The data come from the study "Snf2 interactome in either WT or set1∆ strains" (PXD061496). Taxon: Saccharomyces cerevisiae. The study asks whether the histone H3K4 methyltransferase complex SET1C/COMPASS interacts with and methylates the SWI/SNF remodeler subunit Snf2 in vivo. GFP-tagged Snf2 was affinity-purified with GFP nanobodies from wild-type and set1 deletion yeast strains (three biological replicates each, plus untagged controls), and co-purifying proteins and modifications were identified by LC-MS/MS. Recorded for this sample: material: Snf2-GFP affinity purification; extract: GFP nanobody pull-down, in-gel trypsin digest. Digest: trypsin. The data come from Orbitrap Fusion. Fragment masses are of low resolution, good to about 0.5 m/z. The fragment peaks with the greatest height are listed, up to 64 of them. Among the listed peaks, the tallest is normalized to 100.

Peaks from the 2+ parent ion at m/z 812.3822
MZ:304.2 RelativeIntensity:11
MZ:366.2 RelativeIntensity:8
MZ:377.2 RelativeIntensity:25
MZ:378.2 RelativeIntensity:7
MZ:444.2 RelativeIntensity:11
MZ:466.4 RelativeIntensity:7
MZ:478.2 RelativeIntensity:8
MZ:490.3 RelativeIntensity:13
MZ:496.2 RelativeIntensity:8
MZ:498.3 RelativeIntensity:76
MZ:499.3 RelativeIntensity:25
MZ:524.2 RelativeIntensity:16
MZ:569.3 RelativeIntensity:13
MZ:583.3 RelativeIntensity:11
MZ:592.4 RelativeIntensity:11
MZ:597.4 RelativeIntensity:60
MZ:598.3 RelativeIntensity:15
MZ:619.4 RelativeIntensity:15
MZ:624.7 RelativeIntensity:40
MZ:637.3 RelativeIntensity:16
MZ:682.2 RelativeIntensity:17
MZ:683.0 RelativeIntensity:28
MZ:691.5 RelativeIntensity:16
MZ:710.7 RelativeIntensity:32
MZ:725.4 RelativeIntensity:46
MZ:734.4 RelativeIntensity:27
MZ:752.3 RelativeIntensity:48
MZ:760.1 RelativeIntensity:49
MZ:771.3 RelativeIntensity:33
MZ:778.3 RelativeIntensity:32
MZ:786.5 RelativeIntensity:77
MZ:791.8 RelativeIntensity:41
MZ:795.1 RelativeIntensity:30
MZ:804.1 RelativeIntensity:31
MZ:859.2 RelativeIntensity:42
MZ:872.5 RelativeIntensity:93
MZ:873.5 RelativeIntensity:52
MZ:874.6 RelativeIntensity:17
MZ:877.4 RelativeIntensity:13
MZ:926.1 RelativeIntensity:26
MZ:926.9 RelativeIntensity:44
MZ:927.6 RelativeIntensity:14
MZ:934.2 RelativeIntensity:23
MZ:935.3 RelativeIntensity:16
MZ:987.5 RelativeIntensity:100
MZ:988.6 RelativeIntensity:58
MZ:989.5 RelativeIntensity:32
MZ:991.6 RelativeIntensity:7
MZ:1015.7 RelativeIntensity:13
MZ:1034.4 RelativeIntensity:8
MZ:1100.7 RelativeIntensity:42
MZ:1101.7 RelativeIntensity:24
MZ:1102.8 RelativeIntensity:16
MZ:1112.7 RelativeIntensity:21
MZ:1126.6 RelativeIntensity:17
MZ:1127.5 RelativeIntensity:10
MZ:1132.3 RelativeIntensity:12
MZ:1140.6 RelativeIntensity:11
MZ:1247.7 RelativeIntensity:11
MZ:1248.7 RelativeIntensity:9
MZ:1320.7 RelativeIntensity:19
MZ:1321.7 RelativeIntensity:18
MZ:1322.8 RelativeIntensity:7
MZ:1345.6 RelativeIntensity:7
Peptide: FGGDFLDFQVH(cam)ER - 80%; alternatively FGGDFLDFQVHE(cam)R - 10%
Localization is not certain.
Source protein: Actin-related protein 7 (ARP7, Q12406)
Taxon: Saccharomyces cerevisiae
Assignments for the first candidate: 304.2 -> y2, 498.3 -> y3, 597.4 -> y4, 725.4 -> y5, 872.5 -> y6, 987.5 -> y7, 1100.7 -> y8, 1247.7 -> y9, 710.7 -> y11++, 377.2 -> b4, 524.2 -> b5, 637.3 -> b6, 752.3 -> b7, 1126.6 -> b10, 1320.7 -> b11, 1345.6 -> y10-NH3, 619.4 -> b6-H2O, 734.4 -> b7-H2O, 496.2 -> a5, 378.2 -> b4 isotope, 499.3 -> y3 isotope, 598.3 -> y4 isotope, 873.5 -> y6 isotope, 988.6 -> y7 isotope, 1101.7 -> y8 isotope, 1127.5 -> b10 isotope, 1248.7 -> y9 isotope, 1321.7 -> b11 isotope